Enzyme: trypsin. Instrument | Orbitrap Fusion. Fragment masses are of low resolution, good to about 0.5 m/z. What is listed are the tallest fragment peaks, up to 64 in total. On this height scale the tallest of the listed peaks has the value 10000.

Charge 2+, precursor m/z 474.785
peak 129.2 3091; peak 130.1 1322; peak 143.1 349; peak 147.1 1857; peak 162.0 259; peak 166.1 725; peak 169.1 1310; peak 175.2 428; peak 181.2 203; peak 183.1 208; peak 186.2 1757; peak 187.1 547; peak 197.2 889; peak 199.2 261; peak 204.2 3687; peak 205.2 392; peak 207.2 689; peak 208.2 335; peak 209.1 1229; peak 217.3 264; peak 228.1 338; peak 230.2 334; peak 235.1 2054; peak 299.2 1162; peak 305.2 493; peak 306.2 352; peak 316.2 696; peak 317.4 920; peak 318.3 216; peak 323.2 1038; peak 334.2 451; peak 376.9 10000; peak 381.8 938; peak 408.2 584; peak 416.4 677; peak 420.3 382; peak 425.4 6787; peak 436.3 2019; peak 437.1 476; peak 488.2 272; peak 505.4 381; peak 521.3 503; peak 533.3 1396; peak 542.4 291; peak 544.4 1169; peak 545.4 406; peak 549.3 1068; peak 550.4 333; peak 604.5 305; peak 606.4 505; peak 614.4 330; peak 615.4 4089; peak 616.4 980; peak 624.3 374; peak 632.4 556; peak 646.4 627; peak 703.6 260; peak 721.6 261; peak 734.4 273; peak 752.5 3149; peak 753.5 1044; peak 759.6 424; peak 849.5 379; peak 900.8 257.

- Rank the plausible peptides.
  VPHANLLGK
Match confidence: 0.99
Next best: -

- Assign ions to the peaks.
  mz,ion
129.2,y1-H2O
147.1,y1
169.1,a2
186.2,y2-H2O
197.2,b2
204.2,y2
299.2,y3-H2O
316.2,b3-H2O
317.4,y3
334.2,b3
376.9,y7++
425.4,y8++
544.4,y5
545.4,y5 isotope
614.4,b6-H2O
615.4,y6
616.4,y6 isotope
632.4,b6
752.5,y7
753.5,y7 isotope
849.5,y8

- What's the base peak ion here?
  It is y7++ at m/z 376.9: the last 7 residues (HANLLGK), charge 2+.

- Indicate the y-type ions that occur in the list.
  y1, y2, y3, y5, y6, y7 and y8.